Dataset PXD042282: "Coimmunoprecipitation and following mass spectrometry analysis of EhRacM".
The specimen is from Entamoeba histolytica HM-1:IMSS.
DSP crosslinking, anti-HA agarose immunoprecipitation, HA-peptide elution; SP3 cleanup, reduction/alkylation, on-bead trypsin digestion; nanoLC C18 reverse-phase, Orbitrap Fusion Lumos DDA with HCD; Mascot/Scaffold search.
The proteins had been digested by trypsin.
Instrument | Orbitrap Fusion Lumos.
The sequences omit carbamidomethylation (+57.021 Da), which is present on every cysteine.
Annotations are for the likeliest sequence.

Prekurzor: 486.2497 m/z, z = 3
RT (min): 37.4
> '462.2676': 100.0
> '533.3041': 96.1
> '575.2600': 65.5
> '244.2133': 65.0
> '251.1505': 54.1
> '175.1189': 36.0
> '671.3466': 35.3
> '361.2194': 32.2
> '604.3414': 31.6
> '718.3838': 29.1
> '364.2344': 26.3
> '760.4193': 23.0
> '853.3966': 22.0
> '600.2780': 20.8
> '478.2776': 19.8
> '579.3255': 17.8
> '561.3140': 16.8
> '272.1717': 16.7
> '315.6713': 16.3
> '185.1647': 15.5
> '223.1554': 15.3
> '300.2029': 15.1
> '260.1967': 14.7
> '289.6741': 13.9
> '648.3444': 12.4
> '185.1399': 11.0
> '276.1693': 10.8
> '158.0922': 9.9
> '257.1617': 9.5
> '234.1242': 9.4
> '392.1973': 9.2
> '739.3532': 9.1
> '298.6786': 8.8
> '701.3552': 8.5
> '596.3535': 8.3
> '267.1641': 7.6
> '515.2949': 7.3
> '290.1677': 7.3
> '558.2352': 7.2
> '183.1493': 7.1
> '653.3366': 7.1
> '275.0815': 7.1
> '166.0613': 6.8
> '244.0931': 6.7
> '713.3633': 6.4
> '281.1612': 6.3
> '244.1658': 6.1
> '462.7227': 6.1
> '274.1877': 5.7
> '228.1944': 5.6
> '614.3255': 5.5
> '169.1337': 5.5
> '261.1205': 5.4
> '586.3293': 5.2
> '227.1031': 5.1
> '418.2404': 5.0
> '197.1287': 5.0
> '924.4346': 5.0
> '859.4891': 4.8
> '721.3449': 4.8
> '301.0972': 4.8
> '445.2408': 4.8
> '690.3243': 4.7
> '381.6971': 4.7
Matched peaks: 158.0922 y1-NH3, 175.1189 y1, 223.1554 a2, 251.1505 b2, 257.1617 y2-NH3, 274.1877 y2, 275.0815 CN internal, 281.1612 b5-H2O^2+, 290.1677 b5^2+, 361.2194 y3, 364.2344 b3, 445.2408 y4-NH3, 462.2676 y4, 462.7227 b8^2+, 478.2776 b4, 515.2949 y5-H2O, 533.3041 y5, 561.3140 b5-H2O, 579.3255 b5, 586.3293 y6-H2O, 604.3414 y6, 701.3552 y7-NH3, 718.3838 y7, 721.3449 b6-H2O, 739.3532 b6, 853.3966 b7, 924.4346 b8
Putative peptide: LHINTCNAATSVR (confidence 0.99)
Modifications: only the fixed ones | Molecular formula: C59H101N21O20S | Precursor error: +1.4 ppm | Intensity explained: 55% | Bond coverage: 11 of 12 | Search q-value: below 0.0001